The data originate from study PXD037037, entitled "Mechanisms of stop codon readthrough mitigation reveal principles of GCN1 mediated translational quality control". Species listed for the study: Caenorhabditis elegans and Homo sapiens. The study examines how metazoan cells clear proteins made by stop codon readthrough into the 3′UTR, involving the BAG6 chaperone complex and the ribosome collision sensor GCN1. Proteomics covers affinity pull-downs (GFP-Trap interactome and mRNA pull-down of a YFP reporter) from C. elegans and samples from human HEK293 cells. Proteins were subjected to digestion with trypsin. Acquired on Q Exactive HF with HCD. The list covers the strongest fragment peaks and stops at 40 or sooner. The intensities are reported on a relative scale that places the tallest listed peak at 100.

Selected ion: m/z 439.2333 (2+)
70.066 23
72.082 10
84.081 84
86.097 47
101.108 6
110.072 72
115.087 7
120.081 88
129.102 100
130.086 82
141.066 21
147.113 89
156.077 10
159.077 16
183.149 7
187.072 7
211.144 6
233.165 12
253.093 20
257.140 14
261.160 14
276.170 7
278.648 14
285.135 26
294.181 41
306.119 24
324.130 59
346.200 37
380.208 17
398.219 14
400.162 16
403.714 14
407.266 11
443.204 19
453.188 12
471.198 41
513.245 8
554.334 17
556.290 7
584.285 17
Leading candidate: ADHFLFK
Confidence in the match: 99%
Mods: none
Molecular formula: C43H60N10O10
Monoisotopic mass: 876.4494 Da
Precursor error: +3.0 ppm
Share of listed intensity explained: 90%
Bond coverage: 6 of 6
Residues the ladder does not order: none
Peak annotations:
- 84.081: immonium K-17
- 86.097: immonium L/I
- 101.108: immonium K
- 110.072: immonium H
- 120.081: immonium F
- 129.102: y1-18
- 130.086: y1-17
- 147.113: y1
- 159.077: a2
- 187.072: b2
- 233.165: internal FL-28
- 253.093: internal DH
- 257.140: internal HF-28
- 261.160: internal FL
- 276.170: y2-18
- 285.135: internal HF
- 294.181: y2
- 306.119: b3-18
- 324.130: b3
- 346.200: y5^2+
- 398.219: internal HFL
- 400.162: internal DHF
- 403.714: y6^2+
- 407.266: y3
- 443.204: a4
- 453.188: b4-18
- 471.198: b4
- 513.245: internal DHFL
- 554.334: y4
- 556.290: a5
- 584.285: b5